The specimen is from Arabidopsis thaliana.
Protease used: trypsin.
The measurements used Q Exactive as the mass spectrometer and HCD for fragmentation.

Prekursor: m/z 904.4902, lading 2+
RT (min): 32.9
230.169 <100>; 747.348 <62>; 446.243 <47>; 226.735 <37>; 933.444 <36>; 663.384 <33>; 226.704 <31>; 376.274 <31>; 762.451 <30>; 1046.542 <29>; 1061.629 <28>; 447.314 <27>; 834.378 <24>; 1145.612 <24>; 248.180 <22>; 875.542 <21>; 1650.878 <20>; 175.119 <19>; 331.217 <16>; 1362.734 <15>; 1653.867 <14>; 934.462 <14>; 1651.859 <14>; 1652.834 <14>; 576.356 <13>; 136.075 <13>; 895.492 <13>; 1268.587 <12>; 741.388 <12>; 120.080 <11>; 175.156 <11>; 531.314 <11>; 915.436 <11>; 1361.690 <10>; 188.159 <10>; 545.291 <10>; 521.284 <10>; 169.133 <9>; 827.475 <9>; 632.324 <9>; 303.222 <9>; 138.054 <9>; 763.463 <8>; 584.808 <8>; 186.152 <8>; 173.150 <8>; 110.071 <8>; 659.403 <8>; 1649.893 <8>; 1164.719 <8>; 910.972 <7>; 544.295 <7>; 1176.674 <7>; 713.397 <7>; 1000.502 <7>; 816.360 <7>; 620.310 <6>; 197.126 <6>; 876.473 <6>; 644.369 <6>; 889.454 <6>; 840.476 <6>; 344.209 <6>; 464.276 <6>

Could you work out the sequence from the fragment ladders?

Precursor neutral mass is 1806.966 Da (m/z 904.4902, charge state 2+).

y series, reading in from the C-terminus, initial value water plus a proton (19.018):
y1 376.274: +357.256 = K(+229.16)
y2 447.314: +71.040 = A
y3 576.356: +129.042 = E
y4 663.384: +87.028 = S
y5 762.451: +99.067 = V
y6 875.542: +113.091 = L/I
y 1061.629: +186.087 = possibly W, or S + V
y 1176.674: +115.045 = D
y 1362.734: +186.060 = W
What is left from the last y ion to MH+: 445.24 = possibly D + T, or E + S, after taking off the terminal +229.16

b series read N-terminus first; origin at a proton (1.007):
b1 331.217: +330.210 = T with the terminal +229.16
b2 446.243: +115.026 = D
b3 632.324: +186.081 = W
b4 747.348: +115.024 = D
b5 834.378: +87.030 = S
b6 933.444: +99.066 = V
b7 1046.542: +113.098 = L/I
b8 1145.612: +99.070 = V
b10 1361.690: +216.078 = possibly D + T, or E + S
Gap between the last b ion and the whole peptide (MH+, less water): 428.27 = an unresolved gap

Assigned peptide [+229.1629]-TDWDSVIVSEAK[+229.1629], theoretical mass 1806.977 Da. Note that the steps do not separate L from I.

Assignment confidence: firm
Labelled peaks:
tag ion: 230.169
a1: 303.222
b1: 331.217
y1: 376.274
b2: 446.243
y2: 447.314
y8^2: 531.314
y3: 576.356
b3: 632.324
y4: 663.384
b4: 747.348
y5: 762.451
y5 13C: 763.463
b5-H2O: 816.360
b5: 834.378
y6: 875.542
precursor-H2O^2: 895.492
b6-H2O: 915.436
b6: 933.444
b6 13C: 934.462
b7: 1046.542
y8: 1061.629
b8: 1145.612
y9: 1176.674
b10: 1361.690
y10: 1362.734